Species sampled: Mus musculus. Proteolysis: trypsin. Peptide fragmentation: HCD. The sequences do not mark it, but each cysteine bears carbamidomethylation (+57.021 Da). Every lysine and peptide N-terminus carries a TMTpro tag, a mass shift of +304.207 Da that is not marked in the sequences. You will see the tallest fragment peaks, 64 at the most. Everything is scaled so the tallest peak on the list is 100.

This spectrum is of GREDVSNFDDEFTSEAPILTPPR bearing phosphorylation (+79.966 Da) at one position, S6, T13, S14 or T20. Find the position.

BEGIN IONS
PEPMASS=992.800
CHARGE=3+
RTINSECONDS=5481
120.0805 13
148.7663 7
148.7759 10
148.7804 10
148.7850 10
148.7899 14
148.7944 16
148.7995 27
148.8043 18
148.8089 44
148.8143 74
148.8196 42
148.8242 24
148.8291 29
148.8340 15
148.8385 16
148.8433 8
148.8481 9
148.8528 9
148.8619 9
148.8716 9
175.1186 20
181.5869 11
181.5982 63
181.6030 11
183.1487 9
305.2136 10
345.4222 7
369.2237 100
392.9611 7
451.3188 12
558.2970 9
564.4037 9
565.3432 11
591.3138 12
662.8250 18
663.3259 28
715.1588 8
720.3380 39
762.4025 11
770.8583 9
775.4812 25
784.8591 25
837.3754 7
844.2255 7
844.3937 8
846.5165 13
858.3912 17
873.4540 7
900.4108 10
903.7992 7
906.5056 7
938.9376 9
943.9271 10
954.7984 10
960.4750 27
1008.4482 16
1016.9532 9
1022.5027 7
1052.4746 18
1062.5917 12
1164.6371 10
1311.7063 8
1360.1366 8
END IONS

The site that agrees with y5 at 663.3259, b15 2+ at 1016.9532 and b16 2+ at 1052.4746 is T20 and not S14. Agreement with y5 at 663.3259, b15 2+ at 1016.9532 and b16 2+ at 1052.4746 is found for T20 but not for T13. Evidence: y5 at 663.3259, b10 2+ at 720.3380 and b11 2+ at 784.8591. Fits T20. Does not fit S6. The peptide is GREDVSNFDDEFTSEAPILT[+79.9663]PPR, with the modification on T20.

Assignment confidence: 99%
Peaks accounted for:
mz,ion
120.0805,imm F
175.1186,y1
305.2136,tag ion
369.2237,y3
565.3432,y5-H3PO4
662.8250,b9 2+
663.3259,y5
720.3380,b10 2+
762.4025,b4
775.4812,y7-H3PO4
784.8591,b11 2+
846.5165,y8-H3PO4
858.3912,b12 2+
873.4540,y7
900.4108,b13-NH3 2+
943.9271,b14-NH3 2+
1008.4482,b15-NH3 2+
1016.9532,b15 2+
1052.4746,b16 2+
1062.5917,y10-H3PO4